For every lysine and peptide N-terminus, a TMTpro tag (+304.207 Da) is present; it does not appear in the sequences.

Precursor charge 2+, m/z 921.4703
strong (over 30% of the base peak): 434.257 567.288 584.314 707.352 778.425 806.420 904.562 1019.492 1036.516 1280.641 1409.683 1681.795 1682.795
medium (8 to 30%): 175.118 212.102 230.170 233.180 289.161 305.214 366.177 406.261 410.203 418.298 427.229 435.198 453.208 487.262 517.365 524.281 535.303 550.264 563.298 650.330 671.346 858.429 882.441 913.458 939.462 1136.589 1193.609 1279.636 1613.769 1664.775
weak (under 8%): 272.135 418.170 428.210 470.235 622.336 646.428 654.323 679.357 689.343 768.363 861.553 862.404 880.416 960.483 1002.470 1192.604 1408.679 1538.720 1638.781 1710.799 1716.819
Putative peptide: EESGVPGPNSPPTNR
Conf.: very strong
Elemental formula: C71[13C]7H125N21[15N]2O28
Monoisotopic mass: 1840.9240 Da
Mass error: +1.1 ppm
Intensity explained: 59%
From protein: Equilibrative nucleoside transporter 1 (Slc29a1, Q9JIM1)
Protein's organism: Mus musculus
Observed mass: 1840.926 Da
Explained peaks: y1 at 175.118, int(PN) at 212.102, y2-NH3 at 272.135, y2 at 289.161, intact tag at 305.214, int(PGPN) at 366.177, a1 at 406.261, int(PPTN) at 410.203, b1 at 434.257, int(PGPNS) at 453.208, y9^2 at 470.235, y4 at 487.262, a2 at 535.303, int(PGPNSP) at 550.264, b2 at 563.298, y5-NH3 at 567.288, y5 at 584.314, a3 at 622.336, b3 at 650.330, y6-NH3 at 654.323, y6 at 671.346, a4 at 679.357, b4-H2O at 689.343, b4 at 707.352, y7-NH3 at 768.363, a5 at 778.425, b5 at 806.420, y8 at 882.441, y9 at 939.462, y10-NH3 at 1019.492, y10 at 1036.516, y12 at 1192.604, y13 at 1279.636, y14 at 1408.679

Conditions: Taxon: Mus musculus. Cleavage enzyme: trypsin. The mass spectrometer was Orbitrap Fusion Lumos.